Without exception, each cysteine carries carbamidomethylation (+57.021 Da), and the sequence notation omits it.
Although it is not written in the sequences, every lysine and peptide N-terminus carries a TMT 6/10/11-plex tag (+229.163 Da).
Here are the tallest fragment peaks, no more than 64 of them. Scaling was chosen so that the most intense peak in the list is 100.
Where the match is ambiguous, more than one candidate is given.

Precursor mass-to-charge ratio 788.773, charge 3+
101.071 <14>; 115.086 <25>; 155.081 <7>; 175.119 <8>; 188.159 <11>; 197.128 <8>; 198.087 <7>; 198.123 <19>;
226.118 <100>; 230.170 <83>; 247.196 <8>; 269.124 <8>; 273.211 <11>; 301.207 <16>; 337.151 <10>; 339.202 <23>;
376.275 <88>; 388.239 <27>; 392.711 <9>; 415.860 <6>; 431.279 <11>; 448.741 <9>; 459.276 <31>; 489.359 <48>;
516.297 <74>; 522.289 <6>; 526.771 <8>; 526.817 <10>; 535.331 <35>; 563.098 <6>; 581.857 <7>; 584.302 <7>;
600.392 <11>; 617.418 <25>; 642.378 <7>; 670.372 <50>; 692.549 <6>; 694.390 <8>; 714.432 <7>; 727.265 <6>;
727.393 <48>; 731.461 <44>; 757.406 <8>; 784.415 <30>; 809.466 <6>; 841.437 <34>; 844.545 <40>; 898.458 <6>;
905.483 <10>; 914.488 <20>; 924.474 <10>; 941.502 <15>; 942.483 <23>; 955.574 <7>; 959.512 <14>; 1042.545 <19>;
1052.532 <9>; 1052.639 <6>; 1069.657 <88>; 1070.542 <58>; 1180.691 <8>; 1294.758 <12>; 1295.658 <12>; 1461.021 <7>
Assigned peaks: 376.275 is y1 +K, 489.359 is y2 +L, 617.418 is y3 +Q, 731.461 is y4 +N, 844.545 is y5 +L, 1069.657 is y7 +PQ, 535.331 is y7^2, 1294.758 is y9 +PQ, 301.207 is b1 +A, 388.239 is b2 +S, 459.276 is b3 +A, 516.297 is b4 +G, 670.372 is b6 +PG, 727.393 is b7 +G, 784.415 is b8 +G, 841.437 is b9 +G, 942.483 is b10 +T, 1070.542 is b11 +Q, 1295.658 is b13 +PQ, 600.392 is y3-17, 714.432 is y4-17, 955.574 is y6-17, 1052.639 is y7-17, 526.817 is y7-17^2, 1180.691 is y8-17, 924.474 is b10-18, 1052.532 is b11-18, 273.211 is a1, 431.279 is a3, 642.378 is a6, 914.488 is a10, 1042.545 is a11, 155.081 is int. GP, 198.123 is int. QP-28, 226.118 is int. QP, 269.124 is int. GPGG, 339.202 is int. PQL, 694.390 is int. PQLNQL, 101.071 is immonium Q, 230.170 is intact tag
Candidate: ASAGPGGGGTQPQPQLNQLK (prob. 99%)
Calculated monoisotopic mass: 2363.2963 Da
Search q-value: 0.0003
Protein: Probable ATP-dependent RNA helicase DDX6 (Ddx6, P54823)
Protein positions: 27-46
Measured neutral mass: 2363.297 Da
Residues whose order the peaks leave open: P5-G6, P12-Q13, P14-Q15

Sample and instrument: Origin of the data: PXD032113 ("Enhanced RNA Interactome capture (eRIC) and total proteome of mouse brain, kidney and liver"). Organism(s): Mus musculus. Conditions of this sample: strain: C57BL/6J; genotype: wild type. Enzymatic digestion was performed using trypsin. The instrument in this experiment was Orbitrap Fusion Lumos.